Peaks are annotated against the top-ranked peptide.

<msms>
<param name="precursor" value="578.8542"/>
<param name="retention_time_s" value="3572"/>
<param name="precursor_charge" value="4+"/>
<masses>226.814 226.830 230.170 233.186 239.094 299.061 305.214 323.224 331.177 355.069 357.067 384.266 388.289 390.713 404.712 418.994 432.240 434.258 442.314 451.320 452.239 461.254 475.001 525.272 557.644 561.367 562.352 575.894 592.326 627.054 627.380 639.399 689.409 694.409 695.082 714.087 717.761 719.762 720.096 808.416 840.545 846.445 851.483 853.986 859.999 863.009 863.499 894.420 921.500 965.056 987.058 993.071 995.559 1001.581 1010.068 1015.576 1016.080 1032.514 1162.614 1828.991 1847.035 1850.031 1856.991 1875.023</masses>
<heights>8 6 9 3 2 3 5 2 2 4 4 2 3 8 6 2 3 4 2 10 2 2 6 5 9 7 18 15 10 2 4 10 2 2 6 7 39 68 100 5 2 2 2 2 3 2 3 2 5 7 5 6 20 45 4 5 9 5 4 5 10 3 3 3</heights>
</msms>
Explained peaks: 451.320 [y1], 442.314 [y2 2+], 575.894 [y5 2+], 384.266 [y5 3+], 627.054 [y12 3+], 434.258 [b1], 432.240 [b5 2+], 525.272 [b7 2+], 1162.614 [b8], 846.445 [b5-NH3], 452.239 [b6-NH3 2+], 1032.514 [b7-NH3], 305.214 [cleaved tag]
Leading candidate: (tmtpro)-EAAMRGEIPGLK(tmtpro)K(tmtpro) (prob. 90%)
Modified residues: a TMTpro tag on the N-terminus, a TMTpro tag on K12 and a TMTpro tag on K13
Chemical formula: C84[13C]21H181N21[15N]6O27S
Monoisotopic mass: 2311.3868 Da
Share of listed intensity explained: 11%
Bond coverage: 6 of 12
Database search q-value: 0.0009
Order not fixed by the main ion series: A2-R5, G6-E7, P9-L11

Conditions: The sample was digested using trypsin. Instrument of acquisition: Orbitrap Fusion Lumos.